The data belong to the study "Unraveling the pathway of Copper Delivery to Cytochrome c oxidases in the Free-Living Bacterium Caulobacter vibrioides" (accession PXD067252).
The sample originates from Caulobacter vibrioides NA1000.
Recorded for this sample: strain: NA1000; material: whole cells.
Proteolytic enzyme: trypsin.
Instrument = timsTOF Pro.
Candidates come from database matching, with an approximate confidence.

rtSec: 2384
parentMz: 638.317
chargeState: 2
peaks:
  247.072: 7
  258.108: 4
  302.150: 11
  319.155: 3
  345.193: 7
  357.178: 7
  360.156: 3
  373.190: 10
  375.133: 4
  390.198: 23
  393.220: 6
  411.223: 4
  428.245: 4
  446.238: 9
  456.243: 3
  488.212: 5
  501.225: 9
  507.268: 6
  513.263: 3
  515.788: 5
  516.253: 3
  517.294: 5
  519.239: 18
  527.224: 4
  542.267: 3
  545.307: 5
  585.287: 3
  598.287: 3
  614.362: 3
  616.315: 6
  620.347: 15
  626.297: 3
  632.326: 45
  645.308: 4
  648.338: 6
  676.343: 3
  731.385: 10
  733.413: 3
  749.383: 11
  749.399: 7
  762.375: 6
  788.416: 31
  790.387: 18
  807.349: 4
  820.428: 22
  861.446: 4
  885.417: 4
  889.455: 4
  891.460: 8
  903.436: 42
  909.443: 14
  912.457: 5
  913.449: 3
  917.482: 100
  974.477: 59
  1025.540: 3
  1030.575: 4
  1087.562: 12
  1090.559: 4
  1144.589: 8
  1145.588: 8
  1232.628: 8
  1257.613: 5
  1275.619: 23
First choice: MGIADGVLEADGK
Estimated probability: 0.99
Molecular formula: C53H90N14O20S
Intensity explained: 49%
Source protein: 3-hydroxydecanoyl-[acyl-carrier-protein] dehydratase (fabA, B8GVZ8)
Protein positions: 139-151
Protein's organism: Caulobacter vibrioides
Termini: one end was not made by the enzyme
Order not shown by the fragments: D11-K13
Annotated peaks: y3 (319.155) | y4 (390.198) | y5 (519.239) | y6 (632.326) | y7 (731.385) | y8 (788.416) | y9 (903.436) | y10 (974.477) | y11 (1087.562) | y12 (1144.589) | b3 (302.150) | b4 (373.190) | b5 (488.212) | y5-H2O (501.225) | y9-H2O (885.417) | b6-H2O (527.224) | b7-H2O (626.297) | a4 (345.193) | parent (1275.619) | int(GIAD) (357.178) | y12 13C (1145.588)